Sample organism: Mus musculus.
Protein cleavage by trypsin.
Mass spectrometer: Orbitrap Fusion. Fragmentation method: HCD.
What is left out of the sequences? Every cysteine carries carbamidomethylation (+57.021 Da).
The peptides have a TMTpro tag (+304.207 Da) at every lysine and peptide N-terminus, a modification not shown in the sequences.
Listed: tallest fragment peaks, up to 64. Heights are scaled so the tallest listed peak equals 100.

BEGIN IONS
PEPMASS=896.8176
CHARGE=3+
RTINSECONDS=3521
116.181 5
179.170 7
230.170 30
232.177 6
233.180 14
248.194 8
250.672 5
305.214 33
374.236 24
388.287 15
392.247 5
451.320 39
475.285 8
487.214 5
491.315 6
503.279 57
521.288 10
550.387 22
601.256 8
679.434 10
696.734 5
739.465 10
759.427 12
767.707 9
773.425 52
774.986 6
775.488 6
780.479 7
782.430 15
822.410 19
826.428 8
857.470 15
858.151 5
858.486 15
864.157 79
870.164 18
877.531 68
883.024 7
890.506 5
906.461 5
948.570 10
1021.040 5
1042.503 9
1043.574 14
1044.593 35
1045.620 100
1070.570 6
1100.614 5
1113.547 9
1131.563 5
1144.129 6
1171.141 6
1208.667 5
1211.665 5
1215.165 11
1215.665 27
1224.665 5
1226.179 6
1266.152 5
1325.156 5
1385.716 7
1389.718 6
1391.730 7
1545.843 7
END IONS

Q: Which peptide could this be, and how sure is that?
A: S[Phospho]EPPESEAKPAPTEVK
Confidence: 99%
Next best: n/a

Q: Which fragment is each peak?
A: y7 (1045.620); parent-98^3 (864.157); y5 (877.531); b2-98 (503.279); b9-98^2 (773.425); y1 (451.320); y14^2 (1044.593); whole tag (305.214); y2 (550.387); b9^2 (822.410); b11-98^2 (857.470); y8^2 (739.465); y6 (948.570); y3 (679.434); b8-98 (1113.547); b7-98 (1042.503); b2 (601.256); b5-98 (826.428); y11^2 (883.024); b9-98 (1545.843); y4 (780.479); y9^2 iso1 (775.488); b15-98^2 (1070.570); y9^2 (774.986); b14-98^2 (1021.040); y15-17^2 (1100.614); b11^2 (906.461); y14^3 (696.734)